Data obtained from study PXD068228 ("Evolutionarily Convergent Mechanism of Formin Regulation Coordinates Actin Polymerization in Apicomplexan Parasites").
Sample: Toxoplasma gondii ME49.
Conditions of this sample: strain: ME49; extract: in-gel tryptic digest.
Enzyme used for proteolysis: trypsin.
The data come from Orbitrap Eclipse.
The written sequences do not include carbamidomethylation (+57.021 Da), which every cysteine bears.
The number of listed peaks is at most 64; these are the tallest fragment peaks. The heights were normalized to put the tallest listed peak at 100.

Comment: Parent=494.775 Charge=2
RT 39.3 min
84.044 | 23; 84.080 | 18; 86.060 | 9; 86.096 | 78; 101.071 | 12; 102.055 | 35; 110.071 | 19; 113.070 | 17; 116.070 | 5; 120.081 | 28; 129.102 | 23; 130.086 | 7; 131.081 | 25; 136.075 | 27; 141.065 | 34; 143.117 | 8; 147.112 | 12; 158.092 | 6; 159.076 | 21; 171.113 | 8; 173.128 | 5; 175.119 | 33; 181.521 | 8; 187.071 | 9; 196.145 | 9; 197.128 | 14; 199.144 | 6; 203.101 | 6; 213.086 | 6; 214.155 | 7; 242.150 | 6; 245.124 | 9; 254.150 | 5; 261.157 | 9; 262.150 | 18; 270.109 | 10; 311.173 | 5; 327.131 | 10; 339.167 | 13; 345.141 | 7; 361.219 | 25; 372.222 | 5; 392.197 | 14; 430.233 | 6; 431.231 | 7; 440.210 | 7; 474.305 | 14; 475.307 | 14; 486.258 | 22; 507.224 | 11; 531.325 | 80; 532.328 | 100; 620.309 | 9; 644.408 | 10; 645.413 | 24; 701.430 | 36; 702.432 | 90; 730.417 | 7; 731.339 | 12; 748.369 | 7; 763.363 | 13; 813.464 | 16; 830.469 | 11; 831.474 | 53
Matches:
1. GTEGLGLVSR (0.99)
Chemical formula: C41H73N13O15 | Intensity explained: 43% | Backbone bonds with an ion: 8 of 9 | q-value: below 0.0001 | Order taken from the database: G1-T2
Labelled peaks:
84.044 | 23 = E-H2O immonium; 84.080 | 18 = ?; 86.060 | 9 = ?; 86.096 | 78 = L/I immonium; 101.071 | 12 = ?; 102.055 | 35 = E immonium; 110.071 | 19 = ?; 113.070 | 17 = ?; 116.070 | 5 = ?; 120.081 | 28 = ?; 129.102 | 23 = ?; 130.086 | 7 = ?; 131.081 | 25 = a2; 136.075 | 27 = ?; 141.065 | 34 = b2-H2O; 143.117 | 8 = ?; 147.112 | 12 = ?; 158.092 | 6 = y1-NH3; 159.076 | 21 = b2; 171.113 | 8 = ?; 173.128 | 5 = ?; 175.119 | 33 = y1; 181.521 | 8 = ?; 187.071 | 9 = ?; 196.145 | 9 = ?; 197.128 | 14 = ?; 199.144 | 6 = ?; 203.101 | 6 = ?; 213.086 | 6 = ?; 214.155 | 7 = ?; 242.150 | 6 = ?; 245.124 | 9 = y2-NH3; 254.150 | 5 = ?; 261.157 | 9 = ?; 262.150 | 18 = y2; 270.109 | 10 = b3-H2O; 311.173 | 5 = ?; 327.131 | 10 = b4-H2O; 339.167 | 13 = ?; 345.141 | 7 = b4; 361.219 | 25 = y3; 372.222 | 5 = ?; 392.197 | 14 = ?; 430.233 | 6 = ?; 431.231 | 7 = ?; 440.210 | 7 = b5-H2O; 474.305 | 14 = y4; 475.307 | 14 = ?; 486.258 | 22 = parent-NH3^2; 507.224 | 11 = ?; 531.325 | 80 = y5; 532.328 | 100 = ?; 620.309 | 9 = ?; 644.408 | 10 = y6; 645.413 | 24 = ?; 701.430 | 36 = y7; 702.432 | 90 = ?; 730.417 | 7 = ?; 731.339 | 12 = ?; 748.369 | 7 = ?; 763.363 | 13 = ?; 813.464 | 16 = ?; 830.469 | 11 = y8; 831.474 | 53 = ?
Probable co-eluting peptide: QLQLDMGGK/2 at m/z 495.26, with y1 (147.112), b2 (242.150), y3 (261.157), y4 (392.197), y5 (507.224), y6 (620.309), y7 (748.369)